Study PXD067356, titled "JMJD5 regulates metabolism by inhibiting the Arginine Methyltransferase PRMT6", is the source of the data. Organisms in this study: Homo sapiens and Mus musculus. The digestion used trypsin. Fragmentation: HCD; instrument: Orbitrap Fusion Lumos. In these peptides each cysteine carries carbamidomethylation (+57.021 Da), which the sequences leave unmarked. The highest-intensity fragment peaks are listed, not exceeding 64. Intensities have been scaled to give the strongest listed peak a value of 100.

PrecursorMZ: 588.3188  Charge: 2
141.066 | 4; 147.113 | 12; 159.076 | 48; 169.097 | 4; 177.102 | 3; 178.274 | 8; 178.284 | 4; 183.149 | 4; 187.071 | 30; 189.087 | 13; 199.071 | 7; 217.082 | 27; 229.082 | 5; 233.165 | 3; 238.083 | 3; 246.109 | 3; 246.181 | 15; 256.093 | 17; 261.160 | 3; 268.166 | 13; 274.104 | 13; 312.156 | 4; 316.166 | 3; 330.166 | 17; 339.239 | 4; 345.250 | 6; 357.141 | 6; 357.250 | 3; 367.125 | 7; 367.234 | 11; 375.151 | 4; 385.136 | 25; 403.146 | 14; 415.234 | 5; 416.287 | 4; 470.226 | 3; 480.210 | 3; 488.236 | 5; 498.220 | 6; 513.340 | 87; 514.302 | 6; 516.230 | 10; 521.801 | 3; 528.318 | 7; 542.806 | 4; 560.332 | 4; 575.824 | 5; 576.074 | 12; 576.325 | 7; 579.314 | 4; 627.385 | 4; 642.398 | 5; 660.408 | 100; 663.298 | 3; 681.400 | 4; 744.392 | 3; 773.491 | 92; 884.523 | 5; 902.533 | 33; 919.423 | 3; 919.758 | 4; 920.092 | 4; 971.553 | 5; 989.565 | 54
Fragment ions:
147.113,y1 +K
246.181,y2 +V
345.250,y3 +V
416.287,y4 +A
513.340,y5 +P
660.408,y6 +F
773.491,y7 +L
902.533,y8 +E
989.565,y9 +S
187.071,b2 +N(+0.98)A
274.104,b3 +S
403.146,b4 +E
516.230,b5 +L
663.298,b6 +F
884.523,y8-H2O
971.553,y9-H2O
521.801,y10-H2O++
256.093,b3-H2O
385.136,b4-H2O
498.220,b5-H2O
159.076,a2
246.109,a3
375.151,a4
488.236,a5
579.314,p-H2O++
169.097,PA internal
189.087,SE-CO internal
199.071,SE-H2O internal
217.082,SE internal
233.165,LF-CO internal
261.160,LF internal
268.166,PAV internal
312.156,SEL-H2O internal
316.166,FPA internal
330.166,SEL internal
367.234,PAVV internal
415.234,FPAV internal
Candidate: N(+0.98)ASELFPAVVK 99%
Elemental formula: C54H86N12O17
Matched intensity: 85%
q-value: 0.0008
Measured neutral mass: 1174.623 Da